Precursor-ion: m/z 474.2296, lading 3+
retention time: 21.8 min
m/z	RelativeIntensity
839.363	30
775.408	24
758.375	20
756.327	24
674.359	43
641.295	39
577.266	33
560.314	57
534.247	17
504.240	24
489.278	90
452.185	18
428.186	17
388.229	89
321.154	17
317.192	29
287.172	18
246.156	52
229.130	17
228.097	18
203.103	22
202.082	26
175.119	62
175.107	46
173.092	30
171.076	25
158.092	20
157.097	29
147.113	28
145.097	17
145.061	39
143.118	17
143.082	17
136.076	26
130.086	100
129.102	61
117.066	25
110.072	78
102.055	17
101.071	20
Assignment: SGGGAGSTATNATAAAR
Assignment confidence: very high
Mods: none
Monoisotopic mass: 1419.6702 Da
Precursor mass error: -2.3 ppm
Bonds covered: 10 of 16
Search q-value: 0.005
Order taken from the database: S1-G2, G4-A9
Ion assignments:
489.278,y5
388.229,y4
175.119,y1
560.314,y6
246.156,y2
674.359,y7
145.061,b2
173.092,internal TA
317.192,y3
202.082,b3
117.066,a2
775.408,y8
758.375,y8-NH3
158.092,y1-NH3
143.082,internal AA
145.097,internal TA-CO
229.130,y2-NH3

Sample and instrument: Taxonomy: Drosophila melanogaster. Proteolysis: trypsin. Setup: Q Exactive, HCD.